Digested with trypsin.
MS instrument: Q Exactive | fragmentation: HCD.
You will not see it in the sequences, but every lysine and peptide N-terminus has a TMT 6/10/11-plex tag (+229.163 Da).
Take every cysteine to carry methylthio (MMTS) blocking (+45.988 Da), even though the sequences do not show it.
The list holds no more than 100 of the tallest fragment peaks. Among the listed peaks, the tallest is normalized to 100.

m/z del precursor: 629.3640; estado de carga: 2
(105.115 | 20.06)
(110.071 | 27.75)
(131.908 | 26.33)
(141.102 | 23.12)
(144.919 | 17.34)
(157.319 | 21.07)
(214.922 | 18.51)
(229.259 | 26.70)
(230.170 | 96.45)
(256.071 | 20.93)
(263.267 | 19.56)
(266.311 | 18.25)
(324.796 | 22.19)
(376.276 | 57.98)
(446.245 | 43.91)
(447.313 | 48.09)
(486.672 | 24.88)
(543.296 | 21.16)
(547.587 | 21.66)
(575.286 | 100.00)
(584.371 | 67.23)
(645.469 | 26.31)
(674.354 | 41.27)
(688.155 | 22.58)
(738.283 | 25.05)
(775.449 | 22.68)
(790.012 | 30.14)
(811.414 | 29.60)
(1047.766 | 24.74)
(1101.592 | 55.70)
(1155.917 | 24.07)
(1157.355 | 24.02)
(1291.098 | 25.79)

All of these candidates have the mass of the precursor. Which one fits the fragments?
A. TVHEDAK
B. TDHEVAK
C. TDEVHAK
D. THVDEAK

Pick C, TDEVHAK. Matched b and y ions by option: 3 for A, 4 for B, 7 for C and 3 for D.

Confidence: 0.95
Explained peaks: H immonium 110.071, whole tag 230.170, y1 376.276, b2 446.245, y2 447.313, b3 575.286, y3 584.371, b4 674.354, b5 811.414